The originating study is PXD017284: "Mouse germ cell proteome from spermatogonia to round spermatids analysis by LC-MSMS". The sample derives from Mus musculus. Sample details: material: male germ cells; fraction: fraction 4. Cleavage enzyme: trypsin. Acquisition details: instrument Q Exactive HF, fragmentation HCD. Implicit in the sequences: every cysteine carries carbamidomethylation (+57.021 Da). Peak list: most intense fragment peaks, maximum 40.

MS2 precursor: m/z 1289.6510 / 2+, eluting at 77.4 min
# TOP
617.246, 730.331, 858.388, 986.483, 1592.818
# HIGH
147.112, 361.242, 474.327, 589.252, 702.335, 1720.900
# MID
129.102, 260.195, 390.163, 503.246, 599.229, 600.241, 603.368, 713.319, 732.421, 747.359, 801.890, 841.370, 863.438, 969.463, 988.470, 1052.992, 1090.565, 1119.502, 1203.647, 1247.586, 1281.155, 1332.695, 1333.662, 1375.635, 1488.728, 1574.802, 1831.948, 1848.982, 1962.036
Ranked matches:
* FMNSHLQKPYEINLMEELTLK: 0.99
PTMs: none | Chemical formula: C116H184N28O34S2 | Theoretical neutral mass: 2577.2971 Da | Matched intensity: 93% | Backbone bonds with an ion: 15 of 20 | Source protein: Probable ATP-dependent RNA helicase DDX6 (Ddx6, P54823) | Protein's organism: Mus musculus
Peaks accounted for: 147.112 [y_1]; 260.195 [y_2]; 361.242 [y_3]; 474.327 [y_4]; 603.368 [y_5]; 732.421 [y_6]; 863.438 [y_7]; 1090.565 [y_9]; 1203.647 [y_10]; 1332.695 [y_11]; 1592.818 [y_13]; 1720.900 [y_14]; 1848.982 [y_15]; 1962.036 [y_16]; 617.246 [b_5]; 730.331 [b_6]; 858.388 [b_7]; 986.483 [b_8]; 1375.635 [b_11]; 1488.728 [b_12]; 801.890 [b_13^2]; 988.470 [b_16^2]; 1052.992 [b_17^2]; 129.102 [y_1-H2O]; 1574.802 [y_13-H2O]; 1831.948 [y_15-NH3]; 599.229 [b_5-H2O]; 841.370 [b_7-NH3]; 969.463 [b_8-NH3]; 589.252 [a_5]; 702.335 [a_6]; 1281.155 [precursor-NH3^2]; 390.163 [internal PYE]; 503.246 [internal PYEI]